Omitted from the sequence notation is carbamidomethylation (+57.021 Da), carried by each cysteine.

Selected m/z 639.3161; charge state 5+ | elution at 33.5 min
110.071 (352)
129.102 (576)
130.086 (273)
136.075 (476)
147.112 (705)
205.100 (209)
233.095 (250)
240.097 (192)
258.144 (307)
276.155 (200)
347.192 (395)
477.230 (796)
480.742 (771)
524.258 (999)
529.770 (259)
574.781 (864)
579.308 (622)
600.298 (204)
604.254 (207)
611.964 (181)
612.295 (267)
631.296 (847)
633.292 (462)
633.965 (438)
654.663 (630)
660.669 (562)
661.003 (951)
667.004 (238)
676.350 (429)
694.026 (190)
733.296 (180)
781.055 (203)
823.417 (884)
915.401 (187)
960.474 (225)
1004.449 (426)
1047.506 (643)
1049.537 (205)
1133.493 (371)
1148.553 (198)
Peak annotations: 110.071 H immonium | 129.102 y1-H2O | 130.086 y1-NH3 | 136.075 Y immonium | 147.112 y1 | 477.230 y5 | 529.770 b9++ | 579.308 b10++
Candidate: IGLKHEEHNVPTTHTTTTVQDNVYGGTDK (prob. 60%)

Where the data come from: The sample: organism: Brassica napus; material: rapeseed protein isolate; extract: alkaline extraction, acid precipitation, soluble at pH 7.2, ultrafiltration 3 kDa. The protease used was trypsin. Tandem mass spectra were obtained on Orbitrap Exploris 480 by means of HCD fragmentation.